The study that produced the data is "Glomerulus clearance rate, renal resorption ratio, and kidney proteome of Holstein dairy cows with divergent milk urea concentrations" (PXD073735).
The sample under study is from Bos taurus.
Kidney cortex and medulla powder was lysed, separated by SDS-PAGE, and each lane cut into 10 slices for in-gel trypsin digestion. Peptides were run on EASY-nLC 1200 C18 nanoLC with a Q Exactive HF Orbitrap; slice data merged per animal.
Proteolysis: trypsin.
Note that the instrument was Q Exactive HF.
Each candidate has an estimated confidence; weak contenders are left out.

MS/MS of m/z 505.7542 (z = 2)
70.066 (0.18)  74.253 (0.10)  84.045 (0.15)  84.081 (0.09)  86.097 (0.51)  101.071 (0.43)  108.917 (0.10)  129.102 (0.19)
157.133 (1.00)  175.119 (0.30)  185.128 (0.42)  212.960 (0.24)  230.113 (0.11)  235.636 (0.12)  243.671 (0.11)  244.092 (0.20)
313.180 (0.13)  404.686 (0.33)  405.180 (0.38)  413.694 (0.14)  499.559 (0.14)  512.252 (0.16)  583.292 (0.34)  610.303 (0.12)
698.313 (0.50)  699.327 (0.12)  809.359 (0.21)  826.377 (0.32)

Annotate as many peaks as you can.
y1 +R 175.119
y4 +AEH 512.252
y5 +A 583.292
y6 +D 698.313
y7 +Q 826.377
y7^2 413.694
b2 +AL 185.128
b7 699.327
y7-NH3 809.359
y7-H2O^2 404.686
y7-NH3^2 405.180
a2 157.133
QD internal 244.092
Imm-E-H2O 84.045
Imm-L/I 86.097
Imm-Q 101.071

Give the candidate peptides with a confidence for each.
* ALQDAAEHR (prob. 99%)

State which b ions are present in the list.
b2 and b7.